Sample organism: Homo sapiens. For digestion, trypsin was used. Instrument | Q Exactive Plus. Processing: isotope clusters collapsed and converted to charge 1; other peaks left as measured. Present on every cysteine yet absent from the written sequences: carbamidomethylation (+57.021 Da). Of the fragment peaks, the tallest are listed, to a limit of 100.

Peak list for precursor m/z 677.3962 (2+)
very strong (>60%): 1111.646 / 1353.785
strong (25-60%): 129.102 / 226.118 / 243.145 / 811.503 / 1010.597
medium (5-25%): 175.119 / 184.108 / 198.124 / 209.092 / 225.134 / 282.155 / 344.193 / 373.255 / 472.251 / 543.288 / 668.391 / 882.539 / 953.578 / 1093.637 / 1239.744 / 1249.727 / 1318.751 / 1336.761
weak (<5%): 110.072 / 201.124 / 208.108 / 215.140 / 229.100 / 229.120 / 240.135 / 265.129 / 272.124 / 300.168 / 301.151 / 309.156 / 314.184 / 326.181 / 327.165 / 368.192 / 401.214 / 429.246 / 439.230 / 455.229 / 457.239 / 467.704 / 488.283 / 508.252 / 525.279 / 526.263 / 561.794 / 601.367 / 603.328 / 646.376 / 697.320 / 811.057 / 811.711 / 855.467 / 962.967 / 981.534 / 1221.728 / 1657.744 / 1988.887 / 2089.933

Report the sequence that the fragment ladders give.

A neutral mass of 1352.778 Da follows from the precursor at m/z 677.3962 with charge 2+.

y series, reading in from the C-terminus, initial value water plus a proton (19.018):
y1 175.119: +156.101 = R
y3 373.255: +198.136 = maybe V + V
y4 488.283: +115.028 = D
y5 601.367: +113.084 = L/I
y7 811.503: +210.136 = tentatively L/I + P, order unknown
y8 882.539: +71.036 = A
y9 953.578: +71.039 = A
y10 1010.597: +57.019 = G
y11 1111.646: +101.049 = T
y12 1239.744: +128.098 = K
From the last y ion to the intact peptide (MH+): 114.04 = N

With a proton (1.007) as the starting point, the b ladder from the N-terminus reads:
b2 243.145: +242.138 = tentatively E + L/I, or K + N, order unknown
b3 344.193: +101.048 = T
b4 401.214: +57.021 = G
b5 472.251: +71.037 = A
b6 543.288: +71.037 = A
b 981.534: +438.246 = unidentified residues
Whole peptide (MH+, less water) minus the last b ion: 354.24 = unidentified residues

What the steps support is NKTGAA[gap 210.136]LD[gap 198.136]R; they leave the rest open. Leu and Ile weigh the same, so both are written L.

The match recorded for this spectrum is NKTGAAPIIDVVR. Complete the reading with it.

The gap of 210.136 is PI, calculated 210.137.
The gap of 198.136 is VV, calculated 198.137.
Calculated mass 1352.778 Da; observed 1352.778 Da.

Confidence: 99%
Identified fragments: 175.119 -> y1 | 373.255 -> y3 | 488.283 -> y4 | 601.367 -> y5 | 811.503 -> y7 | 882.539 -> y8 | 953.578 -> y9 | 1010.597 -> y10 | 1111.646 -> y11 | 1239.744 -> y12 | 243.145 -> b2 | 344.193 -> b3 | 401.214 -> b4 | 472.251 -> b5 | 543.288 -> b6 | 981.534 -> b10 | 1093.637 -> y11-H2O | 1221.728 -> y12-H2O | 225.134 -> b2-H2O | 226.118 -> b2-NH3 | 326.181 -> b3-H2O | 327.165 -> b3-NH3 | 455.229 -> b5-NH3 | 525.279 -> b6-H2O | 526.263 -> b6-NH3 | 668.391 -> parent-H2O²⁺ | 1353.785 -> parent | 201.124 -> int ID-CO | 229.120 -> int ID | 240.135 -> int AAP | 301.151 -> int TGAA